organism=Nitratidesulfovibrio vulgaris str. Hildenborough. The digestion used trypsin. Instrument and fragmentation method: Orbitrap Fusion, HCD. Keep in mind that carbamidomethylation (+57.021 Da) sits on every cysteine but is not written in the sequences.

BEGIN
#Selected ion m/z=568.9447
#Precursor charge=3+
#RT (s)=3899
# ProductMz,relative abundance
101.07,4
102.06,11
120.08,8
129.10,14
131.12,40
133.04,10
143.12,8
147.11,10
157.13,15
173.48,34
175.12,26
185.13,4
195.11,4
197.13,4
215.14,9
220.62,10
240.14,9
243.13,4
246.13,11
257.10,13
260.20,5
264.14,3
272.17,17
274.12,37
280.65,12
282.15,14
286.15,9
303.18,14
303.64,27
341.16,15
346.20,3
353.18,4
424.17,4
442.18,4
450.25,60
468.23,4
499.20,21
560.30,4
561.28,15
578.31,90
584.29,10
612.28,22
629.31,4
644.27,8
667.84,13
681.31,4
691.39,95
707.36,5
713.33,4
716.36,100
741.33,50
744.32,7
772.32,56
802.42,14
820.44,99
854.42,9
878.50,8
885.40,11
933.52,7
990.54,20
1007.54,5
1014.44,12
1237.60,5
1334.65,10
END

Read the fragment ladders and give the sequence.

Given a precursor m/z of 568.9447 and a charge of 3+, the neutral mass equals 1703.812 Da.

y series from the C-terminal end, starting value H2O + H+ (19.018):
y1 175.12: +156.10 = R
y2 303.18: +128.06 = Q
y3 450.25: +147.07 = F
y4 578.31: +128.06 = Q
y5 691.39: +113.08 = L/I
y6 820.44: +129.05 = E
y7 933.52: +113.08 = L/I
y8 990.54: +57.02 = G
y10 1237.60: +247.06 = a gap that fits C(+57.02) + S (order open)
y11 1334.65: +97.05 = P
End of the y ladder to MH+: 370.17 = a gap that this step does not resolve

Beginning at a proton (1.007), read the b ions from the N-terminus:
b2 274.12: +273.11 = a gap that fits C(+57.02) + L/I, or S + W (order open)
b4 468.23: +194.11 = a gap consistent with P + P
b ion 772.32: +304.09 = a gap that this step does not resolve
b ion 885.40: +113.08 = L/I
b ion 1014.44: +129.04 = E

The complement of y 1334.65 lies 97.06 from b 274.12: P

What the steps support is {273.11}PP{247.06}GLELQFQR; they leave the rest open. Each L may be isoleucine.

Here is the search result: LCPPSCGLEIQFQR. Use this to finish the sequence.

LC(+57.02) accounts for the 273.11 gap (calc. 273.115).
SC(+57.02) accounts for the 247.06 gap (calc. 247.063).
Total: 1703.812 Da calculated, 1703.812 Da from the precursor.

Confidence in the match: confident
Peak assignments: 101.07 (Imm-Q), 102.06 (Imm-E), 120.08 (Imm-F), 133.04 (Imm-C(cam)), 175.12 (y1+), 195.11 (internal PP), 215.14 (internal LE-CO), 243.13 (internal LE), 246.13 (a2+), 264.14 (internal PPS-H2O), 274.12 (b2+), 282.15 (internal PPS), 286.15 (y2-NH3+), 303.18 (y2+), 346.20 (y5++), 442.18 (internal CPPS), 450.25 (y3+), 468.23 (b4+), 499.20 (internal PPSCG), 560.30 (y4-H2O+), 561.28 (y4-NH3+), 578.31 (y4+), 612.28 (internal PPSCGL), 644.27 (internal PSCGLE), 667.84 (y11++), 691.39 (y5+), 707.36 (y12-H2O++), 716.36 (y12++), 744.32 (a7+), 772.32 (b7+), 802.42 (y6-H2O+), 820.44 (y6+), 885.40 (b8+), 933.52 (y7+), 990.54 (y8+), 1014.44 (b9+), 1237.60 (y10+), 1334.65 (y11+)